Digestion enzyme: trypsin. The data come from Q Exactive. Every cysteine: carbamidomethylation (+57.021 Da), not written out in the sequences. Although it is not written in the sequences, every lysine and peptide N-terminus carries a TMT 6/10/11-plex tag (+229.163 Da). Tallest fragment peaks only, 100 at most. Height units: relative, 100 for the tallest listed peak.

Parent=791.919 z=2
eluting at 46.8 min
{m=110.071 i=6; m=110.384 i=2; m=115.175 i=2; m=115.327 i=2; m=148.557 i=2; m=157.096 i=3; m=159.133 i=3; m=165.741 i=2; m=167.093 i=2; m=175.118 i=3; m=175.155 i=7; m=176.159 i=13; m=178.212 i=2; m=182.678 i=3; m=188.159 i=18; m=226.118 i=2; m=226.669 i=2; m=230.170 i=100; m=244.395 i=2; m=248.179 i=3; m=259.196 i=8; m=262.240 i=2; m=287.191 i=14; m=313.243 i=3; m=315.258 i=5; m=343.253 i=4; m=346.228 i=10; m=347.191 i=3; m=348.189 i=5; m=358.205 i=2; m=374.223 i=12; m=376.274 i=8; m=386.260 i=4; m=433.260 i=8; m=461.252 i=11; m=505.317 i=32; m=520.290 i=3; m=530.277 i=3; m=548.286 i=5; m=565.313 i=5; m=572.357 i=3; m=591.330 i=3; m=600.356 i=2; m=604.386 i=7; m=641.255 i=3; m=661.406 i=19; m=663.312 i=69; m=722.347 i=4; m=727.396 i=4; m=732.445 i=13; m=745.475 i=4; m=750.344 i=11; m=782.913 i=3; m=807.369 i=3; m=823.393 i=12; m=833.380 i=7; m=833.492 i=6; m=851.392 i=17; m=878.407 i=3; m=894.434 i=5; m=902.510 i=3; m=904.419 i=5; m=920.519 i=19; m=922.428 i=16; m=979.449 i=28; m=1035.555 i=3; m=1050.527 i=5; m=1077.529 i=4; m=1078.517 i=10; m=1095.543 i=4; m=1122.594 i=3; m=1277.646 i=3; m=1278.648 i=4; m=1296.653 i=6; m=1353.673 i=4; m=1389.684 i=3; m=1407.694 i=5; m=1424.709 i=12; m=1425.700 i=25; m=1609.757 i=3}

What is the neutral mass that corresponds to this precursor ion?
1581.823 Da, the result of (m/z minus 1.00728) times 2.

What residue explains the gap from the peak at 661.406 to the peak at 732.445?
The residue mass of alanine (A) is 71.037, which matches the gap of 71.039.

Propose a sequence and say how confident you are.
{"GSSSDSTAGVKE": "99%"}

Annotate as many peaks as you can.
- y2, 505.317
- y3, 604.386
- y4, 661.406
- y5, 732.445
- y6, 833.492
- y7, 920.519
- y8, 1035.555
- y11, 1296.653
- b1, 287.191
- b2, 374.223
- b3, 461.252
- b4, 548.286
- b5, 663.312
- b6, 750.344
- b7, 851.392
- b8, 922.428
- b9, 979.449
- b10, 1078.517
- y7-H2O, 902.510
- b4-H2O, 530.277
- b7-H2O, 833.380
- b8-H2O, 904.419
- a1, 259.196
- a2, 346.228
- a3, 433.260
- a4, 520.290
- a6, 722.347
- a7, 823.393
- a8, 894.434
- a10, 1050.527
- precursor-H2O++, 782.913
- int GV, 157.096
- whole tag, 230.170

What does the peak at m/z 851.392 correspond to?
For m/z 851.392, the assignment is b7: the first 7 residues (GSSSDST), charge 1+.

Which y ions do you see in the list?
y2, y3, y4, y5, y6, y7, y8 and y11.

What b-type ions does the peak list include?
b1, b2, b3, b4, b5, b6, b7, b8, b9 and b10.